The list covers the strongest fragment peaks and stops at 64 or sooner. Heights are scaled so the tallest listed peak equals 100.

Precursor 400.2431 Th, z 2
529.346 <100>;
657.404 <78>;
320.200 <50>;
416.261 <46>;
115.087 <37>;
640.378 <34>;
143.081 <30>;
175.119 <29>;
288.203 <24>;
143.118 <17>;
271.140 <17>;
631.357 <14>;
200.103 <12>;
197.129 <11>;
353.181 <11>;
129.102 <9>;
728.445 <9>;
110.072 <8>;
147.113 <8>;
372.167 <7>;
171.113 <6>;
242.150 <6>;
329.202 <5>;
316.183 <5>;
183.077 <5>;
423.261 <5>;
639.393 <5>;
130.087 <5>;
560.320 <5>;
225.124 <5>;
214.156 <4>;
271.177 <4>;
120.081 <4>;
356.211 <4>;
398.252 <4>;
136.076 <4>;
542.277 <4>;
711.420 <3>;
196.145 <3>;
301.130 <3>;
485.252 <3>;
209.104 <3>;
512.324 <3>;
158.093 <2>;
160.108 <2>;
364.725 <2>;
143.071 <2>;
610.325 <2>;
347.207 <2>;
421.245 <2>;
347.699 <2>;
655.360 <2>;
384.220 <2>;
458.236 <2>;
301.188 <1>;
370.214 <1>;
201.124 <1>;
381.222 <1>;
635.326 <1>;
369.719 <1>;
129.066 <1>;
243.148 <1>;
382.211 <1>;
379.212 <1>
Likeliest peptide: AAQLQLR (0.99)
Monoisotopic mass: 798.4712 Da
Precursor error: +0.6 ppm
From protein: Centrosome-associated protein CEP250 (CEP250, Q9BV73)
Organism: Homo sapiens
Order not shown by the fragments: none
Peak assignments:
529.346 <100> <y4>;
657.404 <78> <y5>;
320.200 <50> <n/a>;
416.261 <46> <y3>;
115.087 <37> <a2>;
640.378 <34> <y5-NH3>;
143.081 <30> <b2>;
175.119 <29> <y1>;
288.203 <24> <y2>;
143.118 <17> <n/a>;
271.140 <17> <b3>;
631.357 <14> <n/a>;
200.103 <12> <int AQ>;
197.129 <11> <n/a>;
353.181 <11> <n/a>;
129.102 <9> <n/a>;
728.445 <9> <y6>;
110.072 <8> <n/a>;
147.113 <8> <n/a>;
372.167 <7> <n/a>;
171.113 <6> <n/a>;
242.150 <6> <int QL>;
329.202 <5> <n/a>;
316.183 <5> <n/a>;
183.077 <5> <n/a>;
423.261 <5> <n/a>;
639.393 <5> <n/a>;
130.087 <5> <n/a>;
560.320 <5> <n/a>;
225.124 <5> <n/a>;
214.156 <4> <int QL-CO>;
271.177 <4> <y2-NH3>;
120.081 <4> <n/a>;
356.211 <4> <y6-NH3++>;
398.252 <4> <y3-H2O>;
136.076 <4> <n/a>;
542.277 <4> <n/a>;
711.420 <3> <y6-NH3>;
196.145 <3> <n/a>;
301.130 <3> <n/a>;
485.252 <3> <n/a>;
209.104 <3> <n/a>;
512.324 <3> <y4-NH3>;
158.093 <2> <y1-NH3>;
160.108 <2> <n/a>;
364.725 <2> <y6++>;
143.071 <2> <n/a>;
610.325 <2> <n/a>;
347.207 <2> <n/a>;
421.245 <2> <n/a>;
347.699 <2> <n/a>;
655.360 <2> <n/a>;
384.220 <2> <b4>;
458.236 <2> <n/a>;
301.188 <1> <n/a>;
370.214 <1> <n/a>;
201.124 <1> <n/a>;
381.222 <1> <n/a>;
635.326 <1> <n/a>;
369.719 <1> <n/a>;
129.066 <1> <n/a>;
243.148 <1> <a3>;
382.211 <1> <n/a>;
379.212 <1> <n/a>

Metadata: Sample origin: Homo sapiens. Digestion protease: trypsin. Peptides were fragmented with HCD.